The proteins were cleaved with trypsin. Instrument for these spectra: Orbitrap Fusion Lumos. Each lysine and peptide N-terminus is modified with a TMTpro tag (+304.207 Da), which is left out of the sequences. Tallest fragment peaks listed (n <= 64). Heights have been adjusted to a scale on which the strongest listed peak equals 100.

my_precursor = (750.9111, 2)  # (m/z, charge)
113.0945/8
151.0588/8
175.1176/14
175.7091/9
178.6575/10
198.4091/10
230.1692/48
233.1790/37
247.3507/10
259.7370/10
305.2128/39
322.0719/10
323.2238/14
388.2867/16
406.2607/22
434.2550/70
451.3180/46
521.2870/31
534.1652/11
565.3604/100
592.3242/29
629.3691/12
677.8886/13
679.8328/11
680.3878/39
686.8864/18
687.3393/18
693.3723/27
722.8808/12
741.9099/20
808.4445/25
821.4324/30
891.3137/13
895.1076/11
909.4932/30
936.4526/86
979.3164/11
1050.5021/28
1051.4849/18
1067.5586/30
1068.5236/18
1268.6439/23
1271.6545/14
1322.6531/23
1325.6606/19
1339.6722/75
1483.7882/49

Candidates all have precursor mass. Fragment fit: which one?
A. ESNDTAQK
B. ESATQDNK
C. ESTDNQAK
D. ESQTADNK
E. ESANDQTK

Candidate B. How many b and y ions does each candidate match? 5 for A, 13 for B, 5 for C, 9 for D and 7 for E.

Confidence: firm, 99%
Peak identities: 451.32 (y1), 565.36 (y2), 680.39 (y3), 808.44 (y4), 909.49 (y5), 1067.56 (y7), 434.26 (b1), 521.29 (b2), 592.32 (b3), 693.37 (b4), 821.43 (b5), 936.45 (b6), 1050.50 (b7), 406.26 (a1), 741.91 (parent-H2O++), 305.21 (whole tag)